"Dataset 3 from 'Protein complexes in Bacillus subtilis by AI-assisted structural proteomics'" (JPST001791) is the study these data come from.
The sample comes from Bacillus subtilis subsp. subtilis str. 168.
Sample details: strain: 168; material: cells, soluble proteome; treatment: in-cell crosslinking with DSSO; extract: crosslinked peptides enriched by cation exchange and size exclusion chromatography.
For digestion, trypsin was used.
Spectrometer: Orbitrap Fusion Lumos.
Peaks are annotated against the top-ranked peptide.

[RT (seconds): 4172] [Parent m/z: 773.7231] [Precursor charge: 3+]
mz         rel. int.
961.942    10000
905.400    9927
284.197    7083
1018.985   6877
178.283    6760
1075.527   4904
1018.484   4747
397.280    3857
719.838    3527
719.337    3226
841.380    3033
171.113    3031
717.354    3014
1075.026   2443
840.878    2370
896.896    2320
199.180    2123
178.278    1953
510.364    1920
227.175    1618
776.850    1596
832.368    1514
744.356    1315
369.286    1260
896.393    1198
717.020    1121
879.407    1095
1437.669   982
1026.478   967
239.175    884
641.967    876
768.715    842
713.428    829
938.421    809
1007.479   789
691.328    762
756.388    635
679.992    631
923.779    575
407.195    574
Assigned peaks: 407.20 (y3); 1007.48 (y8); 1437.67 (y12); 719.34 (y12^2); 776.85 (y13^2); 840.88 (y14^2); 905.40 (y15^2); 961.94 (y16^2); 1018.48 (y17^2); 1075.03 (y18^2); 717.02 (y18^3); 171.11 (b2); 284.20 (b3); 397.28 (b4); 510.36 (b5); 832.37 (y14-NH3^2); 896.39 (y15-H2O^2); 896.90 (y15-NH3^2); 369.29 (a4); 199.18 (int LL-CO); 227.18 (int LL); 719.84 (y12^2 M+1); 841.38 (y14^2 M+1); 1018.99 (y17^2 M+1); 1075.53 (y18^2 M+1)
Matches: {"AVLLIEQDGPFETVERDMEK": "very likely, 90%"}
PTMs: none; Chemical formula: C101H163N25O35S; Precursor error: +0.5 ppm; Cleavages seen: 9 of 19; From protein: Glycolate oxidase subunit GlcD (glcD, P94535); Position in protein: 275-294; Protein's organism: Bacillus subtilis; Observed mass: 2318.147 Da; Residues whose order the peaks leave open: A1-V2, G9-E12, T13-D17, M18-K20